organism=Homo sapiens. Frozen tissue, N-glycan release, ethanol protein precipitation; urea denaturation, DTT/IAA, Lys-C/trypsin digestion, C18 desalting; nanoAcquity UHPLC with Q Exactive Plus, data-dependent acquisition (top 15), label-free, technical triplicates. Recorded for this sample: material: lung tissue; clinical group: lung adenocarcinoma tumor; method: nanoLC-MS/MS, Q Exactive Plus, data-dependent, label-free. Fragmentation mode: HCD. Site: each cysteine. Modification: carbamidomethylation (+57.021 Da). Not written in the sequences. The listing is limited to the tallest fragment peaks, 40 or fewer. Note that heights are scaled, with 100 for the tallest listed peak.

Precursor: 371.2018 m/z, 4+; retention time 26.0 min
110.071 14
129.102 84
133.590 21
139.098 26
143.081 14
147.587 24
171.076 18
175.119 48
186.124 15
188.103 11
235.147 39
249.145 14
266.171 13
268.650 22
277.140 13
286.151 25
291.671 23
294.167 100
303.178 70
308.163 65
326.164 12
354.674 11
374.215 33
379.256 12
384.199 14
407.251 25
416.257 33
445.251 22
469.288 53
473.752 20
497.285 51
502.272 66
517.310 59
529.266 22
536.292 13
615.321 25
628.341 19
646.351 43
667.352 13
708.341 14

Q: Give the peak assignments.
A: imm. H = 110.071, b2^2+ = 147.587, y1 = 175.119, GK internal = 186.124, a2 = 266.171, b4^2+ = 268.650, b2-NH3 = 277.140, y2-NH3 = 286.151, b2 = 294.167, y2 = 303.178, b5^2+ = 326.164, b6^2+ = 354.674, a3 = 379.256, b3 = 407.251, y3 = 416.257, y8^2+ = 473.752, y4 = 517.310, y9-H2O^2+ = 529.266, b4 = 536.292, y5-H2O = 628.341, y5 = 646.351, b6 = 708.341

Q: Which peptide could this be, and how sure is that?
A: RHLEN(+0.98)GKETLQR
P(correct): 99%